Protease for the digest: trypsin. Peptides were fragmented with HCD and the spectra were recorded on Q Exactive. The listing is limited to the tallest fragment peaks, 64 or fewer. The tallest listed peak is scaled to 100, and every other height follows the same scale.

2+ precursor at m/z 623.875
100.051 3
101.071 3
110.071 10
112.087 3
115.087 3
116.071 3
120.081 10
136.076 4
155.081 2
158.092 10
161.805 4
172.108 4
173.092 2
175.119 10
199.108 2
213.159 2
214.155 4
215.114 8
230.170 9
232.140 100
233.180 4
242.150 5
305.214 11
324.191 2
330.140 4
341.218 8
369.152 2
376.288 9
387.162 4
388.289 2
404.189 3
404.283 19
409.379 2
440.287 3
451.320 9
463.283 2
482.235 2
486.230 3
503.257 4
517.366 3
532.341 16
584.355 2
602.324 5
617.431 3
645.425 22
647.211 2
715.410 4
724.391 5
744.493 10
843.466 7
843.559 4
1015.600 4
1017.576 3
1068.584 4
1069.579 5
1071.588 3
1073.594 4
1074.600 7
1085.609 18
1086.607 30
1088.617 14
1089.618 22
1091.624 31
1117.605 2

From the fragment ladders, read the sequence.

Taking the precursor at m/z 623.875 with its charge of 2+, we get a neutral mass of 1245.735 Da.

Series: y; read from: C-terminus; start: water plus a proton (19.018):
y1 175.119: +156.101 = R
y2 232.140: +57.021 = G
y4 404.189: +172.049 = perhaps D + G (order unknown)
y5 503.257: +99.068 = V
y6 602.324: +99.067 = V
y7 715.410: +113.086 = L/I
y8 843.466: +128.056 = Q
Step from the last y ion to MH+: 403.28 = V with the terminal +304.21

From the N-terminus, the b series, with one proton (1.007) as its origin:
b1 404.283: +403.276 = V with the terminal +304.21
b2 532.341: +128.058 = Q
b3 645.425: +113.084 = L/I
b4 744.493: +99.068 = V
b5 843.559: +99.066 = V
b7 1015.600: +172.041 = perhaps D + G (order unknown)
How far from the last b ion to MH+ minus water? 213.13 = perhaps G + R (order unknown)

So far the sequence reads [TMTpro]-VQLVV{172.041}GR, with masses in place of the unread parts. L is written for L/I.

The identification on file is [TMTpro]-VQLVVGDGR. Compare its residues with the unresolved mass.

- GD: calculated 172.048, observed 172.041
Calculated mass 1245.737 Da; observed 1245.735 Da.

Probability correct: 0.99
Peak labels: Imm-Q (101.071), Imm-R-NH3 (112.087), y1-NH3+ (158.092), y1+ (175.119), internal LV (213.159), internal QL-CO (214.155), y2-NH3+ (215.114), y2+ (232.140), internal QL (242.150), cleaved tag (305.214), y3-NH3+ (330.140), internal QLV (341.218), a1+ (376.288), y4-NH3+ (387.162), y4+ (404.189), b1+ (404.283), internal QLVV (440.287), y5-NH3+ (486.230), y5+ (503.257), b2+ (532.341), y6+ (602.324), a3+ (617.431), b3+ (645.425), y7+ (715.410), b4+ (744.493), y8+ (843.466), b5+ (843.559), b7+ (1015.600)